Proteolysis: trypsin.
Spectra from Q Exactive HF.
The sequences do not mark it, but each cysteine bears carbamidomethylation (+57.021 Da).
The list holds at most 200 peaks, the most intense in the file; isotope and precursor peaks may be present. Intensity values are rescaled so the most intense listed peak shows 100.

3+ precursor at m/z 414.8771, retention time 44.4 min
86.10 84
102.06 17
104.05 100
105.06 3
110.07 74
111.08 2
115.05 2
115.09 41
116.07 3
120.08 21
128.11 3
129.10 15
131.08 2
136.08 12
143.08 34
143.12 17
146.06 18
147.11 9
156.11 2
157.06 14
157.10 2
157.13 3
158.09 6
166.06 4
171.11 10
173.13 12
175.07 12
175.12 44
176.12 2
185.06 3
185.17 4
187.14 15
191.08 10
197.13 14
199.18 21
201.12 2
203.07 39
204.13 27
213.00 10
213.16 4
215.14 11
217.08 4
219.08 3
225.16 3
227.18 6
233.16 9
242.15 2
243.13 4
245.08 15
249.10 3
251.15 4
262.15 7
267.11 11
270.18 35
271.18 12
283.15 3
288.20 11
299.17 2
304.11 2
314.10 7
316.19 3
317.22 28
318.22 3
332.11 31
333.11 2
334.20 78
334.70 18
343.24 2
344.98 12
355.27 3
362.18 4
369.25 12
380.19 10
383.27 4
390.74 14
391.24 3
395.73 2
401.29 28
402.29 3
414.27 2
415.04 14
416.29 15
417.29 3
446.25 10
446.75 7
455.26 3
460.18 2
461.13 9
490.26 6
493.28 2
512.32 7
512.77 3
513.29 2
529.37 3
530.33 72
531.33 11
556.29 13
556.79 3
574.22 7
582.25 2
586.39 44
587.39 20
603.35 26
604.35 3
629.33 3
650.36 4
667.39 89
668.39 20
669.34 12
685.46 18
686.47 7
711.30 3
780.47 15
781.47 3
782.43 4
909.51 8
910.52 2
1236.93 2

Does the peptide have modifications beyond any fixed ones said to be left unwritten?
Nope.

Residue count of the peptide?
A total of 10 residues.

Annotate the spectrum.
immonium M 104.05, y5 667.39, immonium L/I 86.10, y5++ 334.20, immonium H 110.07, y4 530.33, y1 175.12, internal SD 203.07, internal SDE 332.11, y3 401.29, internal II-CO 199.18, y5 isotope 668.39, y5++ isotope 334.70, immonium E 102.06, y6 780.47, internal DE 245.08, y6++ 390.74, y9++ 556.29, y2-NH3 271.18, internal SD-CO 175.07, y4 isotope 531.33, internal EI-CO 215.14, y2 288.20, internal HE 267.11, y7-H2O++ 446.25, internal EIH 380.19, a2 191.08, y7 909.51, internal SDE-H2O 314.10, y4-H2O 512.32, y7-H2O++ isotope 446.75, y1-NH3 158.09, internal II 227.18, internal EI 243.13, internal DE-CO 217.08, internal IH 251.15, internal EIH-H2O 362.18, y5-NH3 650.36, y9++ isotope 556.79, y7++ 455.26, y6 isotope 781.47, y6++ isotope 391.24, b2 219.08, y8++ 512.77, immonium M isotope 105.06, internal SD-H2O 185.06, internal HE-H2O 249.10, y3 isotope 402.29, internal SDE isotope 333.11, y7 isotope 910.52, immonium H isotope 111.08, y1 isotope 176.12, internal IHEI 493.28

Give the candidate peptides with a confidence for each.
MSDEIHEIIR
Posterior probability: 99%
Lower-ranked matches: none
Probably co-isolated: AAVGIVIGK, charge 2, m/z 414.27; its peaks: b2 143.08, y1 147.11, y2 204.13, b3 242.15, b4 299.17, y3 317.22, y4 416.29, y5 529.37, y6 586.39, y7 685.46